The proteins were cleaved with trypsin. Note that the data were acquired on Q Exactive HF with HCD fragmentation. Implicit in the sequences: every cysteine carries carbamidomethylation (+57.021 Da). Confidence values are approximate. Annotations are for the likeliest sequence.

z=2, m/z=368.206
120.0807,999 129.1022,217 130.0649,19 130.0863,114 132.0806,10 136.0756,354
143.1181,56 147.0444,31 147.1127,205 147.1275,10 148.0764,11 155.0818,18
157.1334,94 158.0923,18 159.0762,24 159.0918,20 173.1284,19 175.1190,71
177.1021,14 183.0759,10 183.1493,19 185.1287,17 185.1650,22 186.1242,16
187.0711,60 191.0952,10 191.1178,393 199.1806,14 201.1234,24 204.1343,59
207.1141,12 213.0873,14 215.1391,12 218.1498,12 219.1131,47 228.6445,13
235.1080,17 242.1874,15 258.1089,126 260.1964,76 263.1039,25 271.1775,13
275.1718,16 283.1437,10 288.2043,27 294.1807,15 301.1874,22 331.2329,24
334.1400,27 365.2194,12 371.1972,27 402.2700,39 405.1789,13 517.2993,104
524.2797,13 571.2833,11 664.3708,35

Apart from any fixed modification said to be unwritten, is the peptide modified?
No modifications to list.

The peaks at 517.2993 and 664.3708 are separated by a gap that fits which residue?
The gap is 147.0715, which matches phenylalanine (F), residue mass 147.0684.

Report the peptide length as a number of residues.
It contains 7 residues.

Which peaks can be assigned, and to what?
120.0807 [imm. F]; 129.1022 [y(1)-H2O]; 130.0863 [y(1)-NH3]; 147.1127 [y(1)]; 157.1334 [int AL-CO]; 159.0762 [int DA-CO]; 185.1287 [int AL]; 187.0711 [int DA]; 191.1178 [a(2)]; 219.1131 [b(2)]; 235.1080 [int FD-CO]; 242.1874 [y(2)-H2O]; 258.1089 [int DAA]; 260.1964 [y(2)]; 263.1039 [int FD]; 331.2329 [y(3)]; 334.1400 [b(3)]; 402.2700 [y(4)]; 405.1789 [b(4)]; 517.2993 [y(5)]; 571.2833 [b(6)-H2O]; 664.3708 [y(6)]

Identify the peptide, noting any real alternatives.
AFDAALK (confident, 99%)